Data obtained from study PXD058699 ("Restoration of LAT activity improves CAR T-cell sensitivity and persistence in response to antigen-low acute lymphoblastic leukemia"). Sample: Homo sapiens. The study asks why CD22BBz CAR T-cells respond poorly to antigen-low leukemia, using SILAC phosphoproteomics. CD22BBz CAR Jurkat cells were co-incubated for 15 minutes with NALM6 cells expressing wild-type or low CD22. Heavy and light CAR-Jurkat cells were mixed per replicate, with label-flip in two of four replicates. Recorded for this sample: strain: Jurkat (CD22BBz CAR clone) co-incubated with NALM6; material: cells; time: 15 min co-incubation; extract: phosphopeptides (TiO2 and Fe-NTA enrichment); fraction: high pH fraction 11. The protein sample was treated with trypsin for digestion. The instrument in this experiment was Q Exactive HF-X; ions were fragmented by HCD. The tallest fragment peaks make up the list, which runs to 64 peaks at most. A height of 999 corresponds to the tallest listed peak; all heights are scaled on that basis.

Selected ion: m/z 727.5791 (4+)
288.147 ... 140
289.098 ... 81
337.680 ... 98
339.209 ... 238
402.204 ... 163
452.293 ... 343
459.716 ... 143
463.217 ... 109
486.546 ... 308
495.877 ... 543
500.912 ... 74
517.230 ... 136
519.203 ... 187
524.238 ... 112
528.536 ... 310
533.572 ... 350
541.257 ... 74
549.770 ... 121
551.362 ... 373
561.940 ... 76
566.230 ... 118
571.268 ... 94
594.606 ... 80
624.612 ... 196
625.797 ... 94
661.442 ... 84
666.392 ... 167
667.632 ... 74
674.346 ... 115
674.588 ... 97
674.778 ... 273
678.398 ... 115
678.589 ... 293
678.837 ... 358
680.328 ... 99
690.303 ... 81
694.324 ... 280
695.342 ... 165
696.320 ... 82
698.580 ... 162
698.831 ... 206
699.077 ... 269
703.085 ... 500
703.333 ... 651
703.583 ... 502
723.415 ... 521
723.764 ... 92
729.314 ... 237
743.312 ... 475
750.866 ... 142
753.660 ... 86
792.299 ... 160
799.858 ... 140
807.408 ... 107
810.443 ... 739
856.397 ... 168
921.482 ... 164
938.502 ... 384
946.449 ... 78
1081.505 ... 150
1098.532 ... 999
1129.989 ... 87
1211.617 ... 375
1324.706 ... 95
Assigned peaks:
339.209,y3
452.293,y4
551.362,y5
666.392,y6
723.415,y7
810.443,y8
938.502,y9
1098.532,y10
549.770,y10++
1211.617,y11
1324.706,y12
946.449,y17++
723.764,b11++
792.299,b12++
528.536,b12+++
566.230,b13+++
921.482,y9-NH3
1081.505,y10-NH3
541.257,y10-NH3++
288.147,b4-H3PO4++
337.680,b5-H3PO4++
402.204,b6-H3PO4++
459.716,b7-H3PO4++
517.230,b8-H3PO4++
674.778,b11-H3PO4++
743.312,b12-H3PO4++
799.858,b13-H3PO4++
856.397,b14-H3PO4++
1129.989,b19-H3PO4++
703.085,p-H3PO4++++
289.098,C(cam)Q internal
703.333,p-H3PO4++++ isotope
703.583,p-H3PO4++++ 2nd isotope
Candidate: R(+6)T(ph)R(+6)S(ph)VEDDEEGHLIC(cam)QSGDVLSAR(+6) (almost certain)
PTMs: a heavy SILAC label on R1, phosphorylation on T2, a heavy SILAC label on R3, phosphorylation on S4, carbamidomethylation on C15 and a heavy SILAC label on R24
Monoisotopic mass: 2906.2765 Da
Mass error: +3.7 ppm
Share of listed intensity explained: 63%
Bond coverage: 12 of 23
Protein match: Dual specificity protein kinase CLK1 (CLK1, P49759)
Precursor neutral mass: 2906.287 Da